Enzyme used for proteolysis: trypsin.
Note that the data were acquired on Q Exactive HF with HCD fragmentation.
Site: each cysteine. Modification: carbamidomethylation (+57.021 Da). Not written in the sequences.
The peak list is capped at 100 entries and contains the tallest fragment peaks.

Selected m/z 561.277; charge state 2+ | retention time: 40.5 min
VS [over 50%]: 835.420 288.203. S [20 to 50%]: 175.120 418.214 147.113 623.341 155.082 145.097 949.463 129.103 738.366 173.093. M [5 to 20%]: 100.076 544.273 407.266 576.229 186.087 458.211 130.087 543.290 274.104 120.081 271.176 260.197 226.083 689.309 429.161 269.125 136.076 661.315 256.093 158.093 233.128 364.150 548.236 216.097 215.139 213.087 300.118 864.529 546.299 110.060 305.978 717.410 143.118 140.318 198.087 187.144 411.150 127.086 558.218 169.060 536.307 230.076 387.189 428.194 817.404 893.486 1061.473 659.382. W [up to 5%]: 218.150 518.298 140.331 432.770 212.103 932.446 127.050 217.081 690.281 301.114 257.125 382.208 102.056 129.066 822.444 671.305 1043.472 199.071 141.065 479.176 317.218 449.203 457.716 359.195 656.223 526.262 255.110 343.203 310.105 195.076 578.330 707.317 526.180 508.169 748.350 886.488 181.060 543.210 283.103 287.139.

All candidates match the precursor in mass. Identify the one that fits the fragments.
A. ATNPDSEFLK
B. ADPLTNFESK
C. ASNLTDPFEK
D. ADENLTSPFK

Candidate A, ATNPDSEFLK. b and y ions with a match: 11 for A, 1 for B, 1 for C and 1 for D.

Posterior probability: 99%
What each peak is: 147.11 y1; 260.20 y2; 407.27 y3; 536.31 y4; 623.34 y5; 738.37 y6; 835.42 y7; 418.21 y7²⁺; 949.46 y8; 173.09 b2; 287.14 b3; 129.10 y1-H2O; 130.09 y1-NH3; 518.30 y4-H2O; 817.40 y7-H2O; 932.45 y8-NH3; 155.08 b2-H2O; 269.13 b3-H2O; 145.10 a2; 198.09 int(TN-H2O); 199.07 int(SE-H2O); 212.10 int(NP); 213.09 int(PD); 216.10 int(TN); 217.08 int(SE); 300.12 int(PDS); 364.15 int(SEF); 429.16 int(PDSE); 479.18 int(DSEF); 576.23 int(PDSEF); 102.06 imm E; 120.08 imm F